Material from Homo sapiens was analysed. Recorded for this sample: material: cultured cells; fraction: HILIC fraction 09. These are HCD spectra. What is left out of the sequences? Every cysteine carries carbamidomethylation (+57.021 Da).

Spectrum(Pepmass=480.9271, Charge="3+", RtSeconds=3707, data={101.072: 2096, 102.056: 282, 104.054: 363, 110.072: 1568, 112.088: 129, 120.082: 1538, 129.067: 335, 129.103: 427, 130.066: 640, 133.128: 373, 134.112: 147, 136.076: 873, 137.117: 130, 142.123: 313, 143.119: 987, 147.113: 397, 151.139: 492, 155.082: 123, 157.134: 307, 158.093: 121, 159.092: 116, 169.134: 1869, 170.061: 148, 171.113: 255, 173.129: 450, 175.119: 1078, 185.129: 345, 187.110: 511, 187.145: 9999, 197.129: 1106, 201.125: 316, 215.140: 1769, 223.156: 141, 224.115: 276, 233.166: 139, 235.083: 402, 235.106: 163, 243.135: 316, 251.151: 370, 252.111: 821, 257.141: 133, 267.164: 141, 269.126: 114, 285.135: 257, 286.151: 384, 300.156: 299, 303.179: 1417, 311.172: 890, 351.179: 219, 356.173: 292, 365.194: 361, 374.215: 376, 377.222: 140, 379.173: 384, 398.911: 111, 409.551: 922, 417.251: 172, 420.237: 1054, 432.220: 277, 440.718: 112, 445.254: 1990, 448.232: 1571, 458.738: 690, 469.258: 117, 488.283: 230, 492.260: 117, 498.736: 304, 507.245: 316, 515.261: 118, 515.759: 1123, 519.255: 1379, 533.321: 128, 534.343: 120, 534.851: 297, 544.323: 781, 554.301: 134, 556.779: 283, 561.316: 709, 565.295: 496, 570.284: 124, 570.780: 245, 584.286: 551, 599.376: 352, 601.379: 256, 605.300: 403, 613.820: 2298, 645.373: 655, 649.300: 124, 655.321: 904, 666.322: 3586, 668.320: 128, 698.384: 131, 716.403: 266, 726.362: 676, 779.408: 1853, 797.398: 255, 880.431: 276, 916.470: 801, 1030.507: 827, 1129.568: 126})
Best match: TLPVNHIFSEQR [99%]
Calculated monoisotopic mass: 1439.7521 Da; Intensity explained: 64%; Source protein: Telomere-associated protein RIF1 (RIF1, Q5UIP0); Residues: 684-695; Neutral mass: 1439.759 Da
Ions assigned: 187.145 a2, 666.322 y5, 613.820 y10^2, 101.072 imm(Q), 779.408 y6, 215.140 b2, 448.232 internal PVNH, 110.072 imm(H), 120.082 imm(F), 303.179 y2, 519.255 y4, 515.759 y8^2, 197.129 b2-H2O, 175.119 y1, 409.551 y10^3, 311.172 internal PVN, 1030.507 y8, 252.111 internal NH, 916.470 y7, 561.316 internal PVNHI, 458.738 y7^2, 565.295 y9^2, 605.300 y10-NH3^2, 286.151 y2-NH3, 251.151 internal HI, 365.194 internal NHI, 507.245 y8-NH3^2, 556.779 y9-NH3^2, 102.056 imm(E), 432.220 y3, 224.115 internal NH-CO, 351.179 internal VNH, 223.156 internal HI-CO, 112.088 imm(R-NH3), 649.300 y5-NH3, 158.093 y1-NH3